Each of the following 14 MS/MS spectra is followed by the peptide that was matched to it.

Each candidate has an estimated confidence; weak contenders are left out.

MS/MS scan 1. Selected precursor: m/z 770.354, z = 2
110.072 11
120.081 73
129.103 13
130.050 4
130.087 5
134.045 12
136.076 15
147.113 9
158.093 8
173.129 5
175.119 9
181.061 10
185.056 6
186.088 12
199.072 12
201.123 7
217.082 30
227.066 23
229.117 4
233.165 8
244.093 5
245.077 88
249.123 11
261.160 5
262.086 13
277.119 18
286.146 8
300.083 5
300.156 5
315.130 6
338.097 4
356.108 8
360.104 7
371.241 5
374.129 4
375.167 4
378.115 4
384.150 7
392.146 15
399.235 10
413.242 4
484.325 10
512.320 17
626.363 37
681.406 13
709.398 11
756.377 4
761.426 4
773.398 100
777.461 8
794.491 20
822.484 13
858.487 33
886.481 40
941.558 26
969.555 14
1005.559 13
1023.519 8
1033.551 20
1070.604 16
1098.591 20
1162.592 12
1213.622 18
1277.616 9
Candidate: RELLNM[+15.9949]LFEDED
Match confidence: 0.99
Chemical formula: C65H102N16O25S
Matched intensity: 66%
Species: Spodoptera frugiperda
Interpreted peaks: 134.045: y1; 378.115: y3; 399.235: b3; 512.320: b4; 626.363: b5; 773.398: b6; 886.481: b7; 1033.551: b8; 1162.592: b9; 1277.616: b10; 245.077: y2-18; 360.104: y3-18; 709.398: b6-64; 756.377: b6-17; 822.484: b7-64; 969.555: b8-64; 1098.591: b9-64; 1213.622: b10-64; 371.241: a3; 484.325: a4; 858.487: a7; 1005.559: a8; 233.165: int LF-28; 249.123: int FE-28; 261.160: int LF; 262.086: int NM[+15.9949]; 277.119: int FE; 375.167: int LNM[+15.9949]; 392.146: int FED; 120.081: immonium F

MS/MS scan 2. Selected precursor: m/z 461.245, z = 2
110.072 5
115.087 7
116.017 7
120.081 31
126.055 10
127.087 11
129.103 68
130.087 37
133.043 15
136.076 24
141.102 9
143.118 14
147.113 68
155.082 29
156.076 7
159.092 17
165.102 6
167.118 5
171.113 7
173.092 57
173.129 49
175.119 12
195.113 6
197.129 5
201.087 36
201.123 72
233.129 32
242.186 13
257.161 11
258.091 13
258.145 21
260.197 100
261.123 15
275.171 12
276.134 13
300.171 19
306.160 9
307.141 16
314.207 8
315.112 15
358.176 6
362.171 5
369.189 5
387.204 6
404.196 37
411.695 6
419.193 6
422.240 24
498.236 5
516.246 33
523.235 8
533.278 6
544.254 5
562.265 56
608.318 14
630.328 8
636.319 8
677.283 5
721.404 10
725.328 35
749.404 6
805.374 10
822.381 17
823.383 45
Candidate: AELWFQK
Match confidence: 0.95
Chemical formula: C45H64N10O11
Matched intensity: 32%
Species: Spodoptera frugiperda
Interpreted peaks: 147.113: y1; 275.171: y2; 422.240: y3; 608.318: y4; 721.404: y5; 201.087: b2; 129.103: y1-18; 130.087: y1-17; 257.161: y2-18; 258.145: y2-17; 173.092: a2; 120.081: immonium F; 159.092: immonium W

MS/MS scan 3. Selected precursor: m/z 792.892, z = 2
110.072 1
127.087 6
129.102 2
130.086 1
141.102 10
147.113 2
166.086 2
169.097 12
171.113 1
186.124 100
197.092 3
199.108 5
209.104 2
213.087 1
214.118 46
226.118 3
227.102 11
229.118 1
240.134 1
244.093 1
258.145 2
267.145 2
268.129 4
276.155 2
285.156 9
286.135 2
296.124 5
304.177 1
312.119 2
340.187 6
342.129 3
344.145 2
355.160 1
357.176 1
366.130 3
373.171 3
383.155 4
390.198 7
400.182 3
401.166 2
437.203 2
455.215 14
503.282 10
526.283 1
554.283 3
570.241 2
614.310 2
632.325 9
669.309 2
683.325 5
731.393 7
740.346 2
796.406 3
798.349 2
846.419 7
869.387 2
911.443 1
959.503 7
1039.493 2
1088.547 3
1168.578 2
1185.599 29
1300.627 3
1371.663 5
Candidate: NVADPELDVELNEK
Match confidence: 0.99
Chemical formula: C67H109N17O27
Matched intensity: 83%
Interpreted peaks: 147.113: y1; 276.155: y2; 390.198: y3; 503.282: y4; 632.325: y5; 731.393: y6; 846.419: y7; 959.503: y8; 1088.547: y9; 1185.599: y10; 1300.627: y11; 1371.663: y12; 214.118: b2; 285.156: b3; 400.182: b4; 129.102: y1-18; 130.086: y1-17; 258.145: y2-18; 373.171: y3-17; 614.310: y5-18; 1168.578: y10-17; 197.092: b2-17; 267.145: b3-18; 268.129: b3-17; 383.155: b4-17; 186.124: a2; 171.113: int VA; 199.108: int PE-28; 213.087: int DP; 227.102: int PE; 229.118: int LD; 244.093: int NE; 340.187: int PEL; 342.129: int DPE; 344.145: int DVE; 357.176: int ELN; 455.215: int DPEL; 554.283: int PELDV; 683.325: int PELDVE

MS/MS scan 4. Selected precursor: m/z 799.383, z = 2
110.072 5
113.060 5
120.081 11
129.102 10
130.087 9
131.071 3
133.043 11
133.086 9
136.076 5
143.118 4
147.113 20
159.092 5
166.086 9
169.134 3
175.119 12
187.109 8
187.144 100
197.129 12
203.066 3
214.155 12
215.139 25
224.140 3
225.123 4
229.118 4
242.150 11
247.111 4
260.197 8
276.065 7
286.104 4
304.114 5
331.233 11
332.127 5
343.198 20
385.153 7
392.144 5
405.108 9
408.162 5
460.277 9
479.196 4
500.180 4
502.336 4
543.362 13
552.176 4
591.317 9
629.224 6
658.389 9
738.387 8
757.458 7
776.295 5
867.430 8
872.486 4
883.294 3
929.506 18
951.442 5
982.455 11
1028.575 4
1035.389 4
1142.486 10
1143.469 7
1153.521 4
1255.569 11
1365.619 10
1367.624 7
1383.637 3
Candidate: TIQLC[+57.0215]DEFMEAIK
Match confidence: 0.99
Chemical formula: C69H112N16O23S2
Matched intensity: 64%
Interpreted peaks: 147.113: y1; 260.197: y2; 331.233: y3; 460.277: y4; 591.317: y5; 738.387: y6; 867.430: y7; 982.455: y8; 1142.486: y9; 1255.569: y10; 1383.637: y11; 215.139: b2; 343.198: b3; 129.102: y1-18; 130.087: y1-17; 1365.619: y11-18; 197.129: b2-18; 187.144: a2; 214.155: int IQ-28; 242.150: int IQ; 276.065: int C[+57.0215]D; 332.127: int MEA; 392.144: int DEF; 405.108: int C[+57.0215]DE; 408.162: int EFM; 479.196: int FMEA; 552.176: int C[+57.0215]DEF; 120.081: immonium F; 133.043: immonium C(cam)

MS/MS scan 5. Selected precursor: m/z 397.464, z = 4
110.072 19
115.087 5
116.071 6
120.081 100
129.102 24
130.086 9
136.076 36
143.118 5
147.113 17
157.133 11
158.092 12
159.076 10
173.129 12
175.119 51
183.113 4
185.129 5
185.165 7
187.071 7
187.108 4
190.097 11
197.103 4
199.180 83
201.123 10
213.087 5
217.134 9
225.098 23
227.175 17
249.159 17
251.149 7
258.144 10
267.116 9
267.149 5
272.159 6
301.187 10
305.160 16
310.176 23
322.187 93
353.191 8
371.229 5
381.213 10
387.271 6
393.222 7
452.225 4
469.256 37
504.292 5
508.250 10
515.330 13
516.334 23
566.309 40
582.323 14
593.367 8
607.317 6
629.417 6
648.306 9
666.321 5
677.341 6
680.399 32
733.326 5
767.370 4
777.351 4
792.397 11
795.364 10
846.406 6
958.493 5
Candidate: LISHKPDTEPFFR
Match confidence: 0.90
Chemical formula: C74H111N19O20
Matched intensity: 55%
Species: Spodoptera frugiperda
Interpreted peaks: 175.119: y1; 322.187: y2; 469.256: y3; 566.309: y4; 227.175: b2; 158.092: y1-17; 305.160: y2-17; 452.225: y3-17; 677.341: y5-18; 217.134: b4-18(2+); 199.180: a2; 173.129: int IS-28; 183.113: int IS-18; 197.103: int SH-28; 201.123: int IS; 213.087: int PD; 225.098: int SH; 353.191: int SHK; 110.072: immonium H; 120.081: immonium F

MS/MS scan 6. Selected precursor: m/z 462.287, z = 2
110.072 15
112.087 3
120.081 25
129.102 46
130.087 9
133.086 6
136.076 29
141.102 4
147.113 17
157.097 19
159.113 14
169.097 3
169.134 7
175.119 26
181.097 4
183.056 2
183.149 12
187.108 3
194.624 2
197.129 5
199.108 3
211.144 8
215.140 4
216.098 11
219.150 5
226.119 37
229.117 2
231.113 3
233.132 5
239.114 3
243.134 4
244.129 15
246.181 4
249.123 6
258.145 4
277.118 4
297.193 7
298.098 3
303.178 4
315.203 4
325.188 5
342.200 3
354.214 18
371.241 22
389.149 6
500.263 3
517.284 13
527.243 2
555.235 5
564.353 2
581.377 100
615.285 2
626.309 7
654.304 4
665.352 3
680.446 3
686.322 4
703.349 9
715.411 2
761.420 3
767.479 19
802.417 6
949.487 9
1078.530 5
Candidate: GVSVPIPVR
Match confidence: 0.99
Chemical formula: C42H74N12O11
Matched intensity: 58%
Interpreted peaks: 175.119: y1; 371.241: y3; 581.377: y5; 680.446: y6; 767.479: y7; 157.097: b2; 244.129: b3; 354.214: y3-17; 564.353: y5-17; 226.119: b3-18; 325.188: b4-18; 129.102: a2; 159.113: int VS-28; 169.097: int VS-18; 169.134: int VP-28; 183.149: int PI-28; 187.108: int VS; 197.129: int VP; 211.144: int PI; 112.087: immonium R-17

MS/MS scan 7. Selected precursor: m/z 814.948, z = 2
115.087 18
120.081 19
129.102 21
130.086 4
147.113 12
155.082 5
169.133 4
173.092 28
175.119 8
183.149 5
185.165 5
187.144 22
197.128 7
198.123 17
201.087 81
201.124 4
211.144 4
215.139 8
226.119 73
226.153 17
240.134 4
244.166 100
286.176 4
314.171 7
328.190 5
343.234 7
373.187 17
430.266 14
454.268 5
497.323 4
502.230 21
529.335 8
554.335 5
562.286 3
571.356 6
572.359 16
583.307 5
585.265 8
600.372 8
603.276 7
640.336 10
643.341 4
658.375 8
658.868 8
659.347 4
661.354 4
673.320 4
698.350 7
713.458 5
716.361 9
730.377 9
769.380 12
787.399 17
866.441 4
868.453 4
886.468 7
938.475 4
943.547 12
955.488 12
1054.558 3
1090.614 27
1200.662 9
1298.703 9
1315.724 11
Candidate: AELPQFETLAVSVPK
Match confidence: 0.99
Chemical formula: C75H121N17O23
Matched intensity: 73%
Interpreted peaks: 147.113: y1; 244.166: y2; 343.234: y3; 430.266: y4; 529.335: y5; 600.372: y6; 713.458: y7; 943.547: y9; 1090.614: y10; 1315.724: y12; 201.087: b2; 314.171: b3; 129.102: y1-18; 130.086: y1-17; 226.153: y2-18; 1200.662: y11-18; 1298.703: y12-17; 173.092: a2; 286.176: a3; 169.133: int VP-28; 183.149: int LP-28; 187.144: int TL-28; 197.128: int VP; 198.123: int PQ-28; 211.144: int LP; 215.139: int TL; 226.119: int PQ; 373.187: int PQF; 502.230: int PQFE; 603.276: int PQFET; 716.361: int PQFETL; 120.081: immonium F

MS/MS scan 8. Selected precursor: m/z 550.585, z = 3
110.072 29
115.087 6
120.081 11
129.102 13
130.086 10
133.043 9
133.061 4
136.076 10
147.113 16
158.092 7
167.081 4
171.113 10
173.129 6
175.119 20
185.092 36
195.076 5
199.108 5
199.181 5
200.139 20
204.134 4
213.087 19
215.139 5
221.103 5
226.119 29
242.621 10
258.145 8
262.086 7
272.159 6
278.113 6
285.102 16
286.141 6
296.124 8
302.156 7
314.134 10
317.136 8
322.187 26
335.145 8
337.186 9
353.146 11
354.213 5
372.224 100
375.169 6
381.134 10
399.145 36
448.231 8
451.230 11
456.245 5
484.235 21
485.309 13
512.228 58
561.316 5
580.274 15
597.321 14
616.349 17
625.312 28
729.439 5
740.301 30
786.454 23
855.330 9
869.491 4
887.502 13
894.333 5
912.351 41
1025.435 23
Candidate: HM[+15.9949]NLILGDC[+57.0215]EEFR
Match confidence: 0.99
Chemical formula: C69H108N20O23S2
Matched intensity: 53%
Species: Spodoptera frugiperda
Interpreted peaks: 175.119: y1; 322.187: y2; 451.230: y3; 226.119: y3(2+); 580.274: y4; 740.301: y5; 855.330: y6; 912.351: y7; 1025.435: y8; 285.102: b2; 399.145: b3; 512.228: b4; 625.312: b5; 158.092: y1-17; 894.333: y7-18; 221.103: b2-64; 335.145: b3-64; 381.134: b3-18; 448.231: b4-64; 561.316: b5-64; 484.235: a4; 597.321: a5; 171.113: int LG; 262.086: int M[+15.9949]N; 286.141: int LGD; 375.169: int M[+15.9949]NL; 110.072: immonium H; 120.081: immonium F; 133.043: immonium C(cam)

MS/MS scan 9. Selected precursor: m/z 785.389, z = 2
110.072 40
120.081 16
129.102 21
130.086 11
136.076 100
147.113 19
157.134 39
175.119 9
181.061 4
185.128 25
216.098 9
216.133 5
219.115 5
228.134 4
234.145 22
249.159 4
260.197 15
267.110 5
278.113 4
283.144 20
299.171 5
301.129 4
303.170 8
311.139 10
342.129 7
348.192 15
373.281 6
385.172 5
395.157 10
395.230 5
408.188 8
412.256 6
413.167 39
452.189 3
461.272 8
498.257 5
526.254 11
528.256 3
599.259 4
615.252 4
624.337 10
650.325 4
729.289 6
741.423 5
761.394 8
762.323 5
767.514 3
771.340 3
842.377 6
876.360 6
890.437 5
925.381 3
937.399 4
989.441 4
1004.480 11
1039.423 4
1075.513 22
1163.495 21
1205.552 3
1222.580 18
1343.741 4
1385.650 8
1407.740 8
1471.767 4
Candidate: ALYFANEHYNISK
Match confidence: 0.99
Chemical formula: C73H104N18O21
Matched intensity: 64%
Interpreted peaks: 147.113: y1; 234.145: y2; 461.272: y4; 624.337: y5; 761.394: y6; 890.437: y7; 1004.480: y8; 1075.513: y9; 1222.580: y10; 1385.650: y11; 185.128: b2; 348.192: b3; 129.102: y1-18; 130.086: y1-17; 216.133: y2-18; 157.134: a2; 219.115: int FA; 228.134: int NI; 267.110: int EH; 278.113: int YN; 283.144: int YF-28; 301.129: int HY; 311.139: int YF; 452.189: int ANEH; 528.256: int HYNI; 110.072: immonium H; 120.081: immonium F; 136.076: immonium Y

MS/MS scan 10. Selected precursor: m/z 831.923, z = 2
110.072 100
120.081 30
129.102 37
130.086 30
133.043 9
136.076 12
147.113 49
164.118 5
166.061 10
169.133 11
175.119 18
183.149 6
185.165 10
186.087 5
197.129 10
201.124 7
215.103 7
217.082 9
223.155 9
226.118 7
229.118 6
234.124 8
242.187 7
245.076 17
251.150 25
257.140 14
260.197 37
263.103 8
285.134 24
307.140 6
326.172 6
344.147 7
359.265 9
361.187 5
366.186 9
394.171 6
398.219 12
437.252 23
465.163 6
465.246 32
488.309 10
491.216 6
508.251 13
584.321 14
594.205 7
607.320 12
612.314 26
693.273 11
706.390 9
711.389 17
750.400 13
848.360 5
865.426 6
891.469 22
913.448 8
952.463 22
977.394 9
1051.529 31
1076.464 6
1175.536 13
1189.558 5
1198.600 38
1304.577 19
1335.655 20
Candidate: VDIHFVSDFDEVLK
Match confidence: 0.99
Chemical formula: C77H115N17O24
Matched intensity: 76%
Interpreted peaks: 147.113: y1; 260.197: y2; 359.265: y3; 488.309: y4; 750.400: y6; 865.426: y7; 952.463: y8; 1051.529: y9; 1198.600: y10; 1335.655: y11; 215.103: b2; 465.246: b4; 612.314: b5; 711.389: b6; 913.448: b8; 1175.536: b10; 1304.577: b11; 129.102: y1-18; 130.086: y1-17; 242.187: y2-18; 437.252: a4; 584.321: a5; 201.124: int DI-28; 217.082: int DE-28; 223.155: int IH-28; 229.118: int DI; 245.076: int DE; 251.150: int IH; 257.140: int HF-28; 263.103: int DF; 285.134: int HF; 344.147: int DEV; 398.219: int IHF; 465.163: int SDFD; 491.216: int FDEV; 110.072: immonium H; 120.081: immonium F

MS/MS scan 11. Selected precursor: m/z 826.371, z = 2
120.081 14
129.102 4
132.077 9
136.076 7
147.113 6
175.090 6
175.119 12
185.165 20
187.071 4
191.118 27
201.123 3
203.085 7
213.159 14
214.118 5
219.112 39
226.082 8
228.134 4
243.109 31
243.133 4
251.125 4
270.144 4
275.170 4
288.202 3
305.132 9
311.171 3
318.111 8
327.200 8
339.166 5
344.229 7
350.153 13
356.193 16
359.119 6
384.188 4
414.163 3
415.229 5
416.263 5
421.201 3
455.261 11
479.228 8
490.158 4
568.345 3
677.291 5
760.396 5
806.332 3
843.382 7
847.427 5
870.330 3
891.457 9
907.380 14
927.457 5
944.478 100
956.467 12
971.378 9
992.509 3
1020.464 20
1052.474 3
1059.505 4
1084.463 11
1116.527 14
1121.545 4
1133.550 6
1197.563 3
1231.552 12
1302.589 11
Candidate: AFMADGDPSSQEQLR
Match confidence: 0.99
Chemical formula: C68H106N20O26S
Matched intensity: 48%
Interpreted peaks: 175.119: y1; 288.202: y2; 416.263: y3; 760.396: y6; 847.427: y7; 944.478: y8; 1059.505: y9; 1116.527: y10; 1231.552: y11; 1302.589: y12; 219.112: b2; 350.153: b3; 927.457: y8-17; 191.118: a2; 175.090: int MA-28; 187.071: int AD; 203.085: int MA; 318.111: int MAD; 359.119: int ADGD; 120.081: immonium F

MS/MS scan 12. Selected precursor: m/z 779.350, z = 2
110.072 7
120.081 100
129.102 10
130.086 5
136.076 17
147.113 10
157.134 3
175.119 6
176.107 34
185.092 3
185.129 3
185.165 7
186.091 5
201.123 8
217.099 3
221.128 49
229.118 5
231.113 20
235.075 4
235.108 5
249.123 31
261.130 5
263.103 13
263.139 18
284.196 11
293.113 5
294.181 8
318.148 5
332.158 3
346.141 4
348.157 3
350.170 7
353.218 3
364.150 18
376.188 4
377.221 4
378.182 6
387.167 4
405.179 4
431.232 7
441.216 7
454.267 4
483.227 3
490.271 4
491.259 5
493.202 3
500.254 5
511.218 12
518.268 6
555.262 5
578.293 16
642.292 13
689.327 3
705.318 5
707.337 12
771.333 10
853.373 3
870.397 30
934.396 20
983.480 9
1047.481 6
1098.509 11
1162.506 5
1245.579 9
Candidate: FTFDIYESNM[+15.9949]FK
Match confidence: 0.99
Chemical formula: C73H100N14O22S
Matched intensity: 74%
Interpreted peaks: 147.113: y1; 294.181: y2; 441.216: y3; 555.262: y4; 642.292: y5; 771.333: y6; 934.396: y7; 1047.481: y8; 1162.506: y9; 249.123: b2; 511.218: b4; 129.102: y1-18; 130.086: y1-17; 377.221: y3-64; 491.259: y4-64; 578.293: y5-64; 707.337: y6-64; 870.397: y7-64; 983.480: y8-64; 1098.509: y9-64; 1245.579: y10-64; 231.113: b2-18; 378.182: b3-18; 221.128: a2; 483.227: a4; 201.123: int DI-28; 229.118: int DI; 235.108: int FD-28; 263.103: int FD; 293.113: int YE; 346.141: int TFD-18; 364.150: int TFD; 376.188: int FDI; 120.081: immonium F; 136.076: immonium Y

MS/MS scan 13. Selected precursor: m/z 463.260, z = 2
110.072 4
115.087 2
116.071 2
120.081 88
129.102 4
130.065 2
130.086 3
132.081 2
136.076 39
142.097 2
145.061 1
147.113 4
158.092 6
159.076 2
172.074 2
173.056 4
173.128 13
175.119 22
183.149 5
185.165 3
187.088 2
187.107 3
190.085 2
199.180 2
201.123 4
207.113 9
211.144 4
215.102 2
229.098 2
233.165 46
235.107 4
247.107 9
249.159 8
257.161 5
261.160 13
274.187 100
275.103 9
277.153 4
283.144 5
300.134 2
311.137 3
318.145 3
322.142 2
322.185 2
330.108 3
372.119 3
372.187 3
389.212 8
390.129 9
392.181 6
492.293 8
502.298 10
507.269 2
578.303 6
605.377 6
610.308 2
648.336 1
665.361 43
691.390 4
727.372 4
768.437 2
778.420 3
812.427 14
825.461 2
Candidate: LFYIDVR
Match confidence: 0.99
Chemical formula: C45H68N10O11
Matched intensity: 72%
Interpreted peaks: 175.119: y1; 274.187: y2; 389.212: y3; 502.298: y4; 665.361: y5; 812.427: y6; 261.160: b2; 158.092: y1-17; 257.161: y2-17; 372.187: y3-17; 648.336: y5-17; 233.165: a2; 187.107: int DV-28; 215.102: int DV; 249.159: int YI-28; 277.153: int YI; 283.144: int FY-28; 311.137: int FY; 392.181: int YID; 120.081: immonium F; 136.076: immonium Y

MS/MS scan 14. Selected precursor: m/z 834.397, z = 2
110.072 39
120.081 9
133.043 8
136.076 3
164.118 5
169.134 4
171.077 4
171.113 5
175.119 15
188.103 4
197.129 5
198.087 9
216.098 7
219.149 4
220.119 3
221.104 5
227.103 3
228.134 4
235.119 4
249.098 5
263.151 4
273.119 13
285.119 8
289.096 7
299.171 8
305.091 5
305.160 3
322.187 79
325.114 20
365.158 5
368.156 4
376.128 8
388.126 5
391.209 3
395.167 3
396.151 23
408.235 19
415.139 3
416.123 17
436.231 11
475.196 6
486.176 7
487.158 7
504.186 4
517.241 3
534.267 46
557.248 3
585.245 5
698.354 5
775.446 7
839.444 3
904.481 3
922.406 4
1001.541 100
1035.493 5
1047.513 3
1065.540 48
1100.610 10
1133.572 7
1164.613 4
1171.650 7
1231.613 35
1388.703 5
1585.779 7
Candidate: QSGC[+57.0215]AVPEYM[+15.9949]LQLR
Match confidence: 0.90
Chemical formula: C70H114N20O23S2
Matched intensity: 42%
Species: Spodoptera frugiperda
Interpreted peaks: 175.119: y1; 839.444: y6; 1065.540: y8; 1164.613: y9; 216.098: b2; 273.119: b3; 504.186: b5; 775.446: y6-64; 1001.541: y8-64; 1100.610: y9-64; 1171.650: y10-64; 1388.703: y12-64; 198.087: b2-18; 415.139: b4-18; 416.123: b4-17; 486.176: b5-18; 487.158: b5-17; 585.245: b6-18; 188.103: a2; 289.096: int GC[+57.0215]A; 305.091: int SGC[+57.0215]; 376.128: int SGC[+57.0215]A; 133.043: immonium C(cam); 136.076: immonium Y

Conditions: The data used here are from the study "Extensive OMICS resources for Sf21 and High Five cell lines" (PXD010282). Organisms in this study: Spodoptera frugiperda and Trichoplusia ni. The peptides result from digestion with trypsin. Fragment m/z values are singly charged equivalents where a charge could be assigned, and as recorded otherwise.